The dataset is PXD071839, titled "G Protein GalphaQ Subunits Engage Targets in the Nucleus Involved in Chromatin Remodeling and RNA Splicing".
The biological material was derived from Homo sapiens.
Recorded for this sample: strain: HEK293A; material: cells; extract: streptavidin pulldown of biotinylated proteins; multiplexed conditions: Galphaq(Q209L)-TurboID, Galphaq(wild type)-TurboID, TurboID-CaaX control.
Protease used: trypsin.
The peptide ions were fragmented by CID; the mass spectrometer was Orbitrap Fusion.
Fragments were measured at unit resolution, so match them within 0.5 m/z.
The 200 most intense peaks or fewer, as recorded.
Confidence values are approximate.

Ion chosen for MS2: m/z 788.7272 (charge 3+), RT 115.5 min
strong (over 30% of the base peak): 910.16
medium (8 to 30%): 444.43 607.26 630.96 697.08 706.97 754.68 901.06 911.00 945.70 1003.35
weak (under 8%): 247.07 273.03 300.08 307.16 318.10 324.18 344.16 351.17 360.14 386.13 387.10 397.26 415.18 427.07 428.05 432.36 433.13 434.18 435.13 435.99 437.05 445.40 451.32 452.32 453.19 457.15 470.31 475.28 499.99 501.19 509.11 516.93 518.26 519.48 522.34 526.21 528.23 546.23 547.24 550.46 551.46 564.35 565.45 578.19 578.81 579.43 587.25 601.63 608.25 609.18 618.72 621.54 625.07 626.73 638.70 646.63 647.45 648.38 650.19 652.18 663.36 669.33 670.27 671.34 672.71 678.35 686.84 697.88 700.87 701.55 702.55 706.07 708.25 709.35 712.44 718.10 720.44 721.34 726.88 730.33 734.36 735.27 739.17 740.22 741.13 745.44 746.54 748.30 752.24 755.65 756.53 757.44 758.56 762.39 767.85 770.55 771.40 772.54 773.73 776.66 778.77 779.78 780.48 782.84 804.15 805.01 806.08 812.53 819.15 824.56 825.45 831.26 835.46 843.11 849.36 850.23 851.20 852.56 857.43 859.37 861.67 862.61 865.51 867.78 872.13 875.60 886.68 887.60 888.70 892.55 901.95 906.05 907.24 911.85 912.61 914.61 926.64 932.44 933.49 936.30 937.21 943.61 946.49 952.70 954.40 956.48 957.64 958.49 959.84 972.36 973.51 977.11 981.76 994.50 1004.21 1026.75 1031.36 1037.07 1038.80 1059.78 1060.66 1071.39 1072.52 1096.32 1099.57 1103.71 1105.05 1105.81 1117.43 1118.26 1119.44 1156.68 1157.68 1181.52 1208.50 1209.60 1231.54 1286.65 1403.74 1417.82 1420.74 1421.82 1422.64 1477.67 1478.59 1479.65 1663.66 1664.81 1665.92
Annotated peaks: y4 2+ at 444.43, y1 at 451.32, y1 M+1 at 452.32, b4 at 475.28, a5 at 518.26, b5 at 546.23, b5 M+1 at 547.24, y6 2+ at 550.46, y2 at 564.35, y2 M+1 at 565.45, y7 2+ at 578.81, y13 3+ at 607.26, y14 3+ at 630.96, y8 2+ at 647.45, y15 3+ at 669.33, y9 2+ at 697.08, y3 at 701.55, y3 M+1 at 702.55, y16 3+ at 706.97, y10 2+ at 754.68, y11 2+ at 804.15, b8 at 857.43, y12 2+ at 861.67, b16 2+ at 901.06, y13 2+ at 910.16, y14 2+ at 945.70, b17 2+ at 957.64, y15 2+ at 1003.35, y16 2+ at 1059.78, b14 at 1477.67, b14 M+1 at 1478.59
Best hit: MDIDAPDVDVHGPDWHLK[TMTpro]
Certainty: near certain, 99%
Monoisotopic mass: 2363.1541 Da | Explained intensity: 60% | Backbone bonds with an ion: 15 of 17 | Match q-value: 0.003 | Protein: Neuroblast differentiation-associated protein AHNAK (AHNAK, Q09666) | Location: 2030-2047 | Taxon: Homo sapiens | Order taken from the database: M1-D2, P13-D14